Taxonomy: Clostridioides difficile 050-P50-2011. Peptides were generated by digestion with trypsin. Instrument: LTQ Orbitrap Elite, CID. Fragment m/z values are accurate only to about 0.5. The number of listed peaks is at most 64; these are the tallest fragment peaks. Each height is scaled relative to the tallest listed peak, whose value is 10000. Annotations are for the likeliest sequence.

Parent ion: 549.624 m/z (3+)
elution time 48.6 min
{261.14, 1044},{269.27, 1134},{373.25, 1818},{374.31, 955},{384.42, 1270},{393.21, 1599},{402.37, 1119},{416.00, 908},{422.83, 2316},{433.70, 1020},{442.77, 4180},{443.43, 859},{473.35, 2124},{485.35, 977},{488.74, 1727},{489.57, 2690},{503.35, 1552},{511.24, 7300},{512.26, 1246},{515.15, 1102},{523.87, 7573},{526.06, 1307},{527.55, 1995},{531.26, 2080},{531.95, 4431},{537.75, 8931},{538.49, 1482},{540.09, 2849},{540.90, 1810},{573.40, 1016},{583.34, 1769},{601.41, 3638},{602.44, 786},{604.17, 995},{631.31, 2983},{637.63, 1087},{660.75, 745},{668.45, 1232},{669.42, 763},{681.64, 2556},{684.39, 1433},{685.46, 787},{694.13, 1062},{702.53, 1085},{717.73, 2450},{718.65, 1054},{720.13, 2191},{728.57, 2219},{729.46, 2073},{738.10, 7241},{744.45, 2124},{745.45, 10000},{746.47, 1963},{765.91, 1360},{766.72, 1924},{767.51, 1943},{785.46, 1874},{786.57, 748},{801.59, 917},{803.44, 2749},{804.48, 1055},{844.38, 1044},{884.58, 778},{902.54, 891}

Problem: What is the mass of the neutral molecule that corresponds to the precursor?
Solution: The calculation (m/z − 1.00728) × 3 returns 1645.850 Da.

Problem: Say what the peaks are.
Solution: 261.14 -> y2+, 503.35 -> y4+, 631.31 -> y5+, 745.45 -> y6+, 844.38 -> y7+, 422.83 -> y7++, 473.35 -> y8++, 523.87 -> y9++, 681.64 -> y12++, 738.10 -> y13++, 601.41 -> b6+, 702.53 -> b7+, 803.44 -> b8+, 402.37 -> b8++, 902.54 -> b9+, 637.63 -> b12++, 694.13 -> b13++, 583.34 -> b6-H2O+, 884.58 -> b9-H2O+, 442.77 -> b9-H2O++, 602.44 -> b6+ isotope, 746.47 -> y6+ isotope, 804.48 -> b8+ isotope

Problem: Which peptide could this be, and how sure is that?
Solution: ATLTDVTTVNQEINK
Confidence in the match: 99%
Other candidates: none found

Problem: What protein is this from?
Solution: Calcium-binding adhesion protein (SAMEA1402399_00753, A0AB74Q8X4), residues 962 to 976 (other genes whose proteins hold it: 6).